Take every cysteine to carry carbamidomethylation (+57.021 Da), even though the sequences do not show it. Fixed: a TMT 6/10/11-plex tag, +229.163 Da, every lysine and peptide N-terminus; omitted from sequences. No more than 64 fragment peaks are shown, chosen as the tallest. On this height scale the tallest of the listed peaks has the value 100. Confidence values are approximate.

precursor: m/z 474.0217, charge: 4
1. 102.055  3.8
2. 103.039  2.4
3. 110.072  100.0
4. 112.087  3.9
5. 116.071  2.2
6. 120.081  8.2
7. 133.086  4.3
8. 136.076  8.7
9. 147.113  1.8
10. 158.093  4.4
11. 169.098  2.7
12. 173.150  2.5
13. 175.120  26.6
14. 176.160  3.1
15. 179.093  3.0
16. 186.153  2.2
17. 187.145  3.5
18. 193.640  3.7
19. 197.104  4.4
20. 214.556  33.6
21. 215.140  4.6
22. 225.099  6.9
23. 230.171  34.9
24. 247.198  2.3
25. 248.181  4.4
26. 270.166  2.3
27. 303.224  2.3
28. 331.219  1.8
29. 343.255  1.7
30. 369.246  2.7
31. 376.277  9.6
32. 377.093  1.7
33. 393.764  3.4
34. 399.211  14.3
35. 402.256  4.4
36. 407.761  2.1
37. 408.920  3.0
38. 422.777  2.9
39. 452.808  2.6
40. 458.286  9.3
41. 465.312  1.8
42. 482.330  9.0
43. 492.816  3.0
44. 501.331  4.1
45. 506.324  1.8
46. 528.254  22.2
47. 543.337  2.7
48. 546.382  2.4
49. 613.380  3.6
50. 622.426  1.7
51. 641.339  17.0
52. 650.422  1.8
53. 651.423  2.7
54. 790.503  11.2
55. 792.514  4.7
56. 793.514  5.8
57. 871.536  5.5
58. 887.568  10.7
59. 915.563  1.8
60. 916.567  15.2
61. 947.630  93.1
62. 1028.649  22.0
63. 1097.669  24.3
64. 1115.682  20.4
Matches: {"RLPAFTLSHLESHR": 0.99}
Chemical formula: C82[13C]4H138N25[15N]O22 | Monoisotopic mass: 1892.0584 Da | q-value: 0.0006 | From protein: BOS complex subunit NCLN (NCLN, Q969V3) | Protein positions: 379-392 | Precursor neutral mass: 1892.058 Da | Order taken from the database: L2-F5, S12-H13
Annotated peaks: {"y(1) +R": 175.120, "y(3) +SH": 399.211, "y(4) +E": 528.254, "y(5) +L": 641.339, "b(1)++ +R": 193.640, "b(5)++": 407.761, "b(6) +T": 915.563, "b(6)++": 458.286, "b(7) +L": 1028.649, "b(8) +S": 1115.682, "y(1)-NH3": 158.093, "b(2)-NH3": 482.330, "b(4)-NH3": 650.422, "b(8)-H2O": 1097.669, "a(6)": 887.568, "internal PA": 169.098, "internal TL-CO": 187.145, "internal SH-CO": 197.104, "internal TL": 215.140, "internal SH": 225.099, "imm(E)": 102.055, "imm(H)": 110.072, "imm(R-NH3)": 112.087, "imm(F)": 120.081, "intact tag": 230.171}

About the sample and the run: The sample was sourced from Homo sapiens. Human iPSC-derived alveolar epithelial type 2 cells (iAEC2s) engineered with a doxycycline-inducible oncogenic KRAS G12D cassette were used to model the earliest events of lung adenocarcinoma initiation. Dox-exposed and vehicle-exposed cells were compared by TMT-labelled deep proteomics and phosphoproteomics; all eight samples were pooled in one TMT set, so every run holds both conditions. Recorded for this sample: strain: iPSC line with NKX2-1 GFP and SFTPC tdTomato reporters; material: iPSC-derived alveolar epithelial type 2 cells; genotype: doxycycline-inducible KRAS G12D in AAVS1; extract: whole proteome; tmt mix: doxycycline vs vehicle. Protein digestion was performed with trypsin. Recorded on Q Exactive HF-X. The peak lists were processed by MaxQuant, which moves fragments of known charge to their 1+ m/z.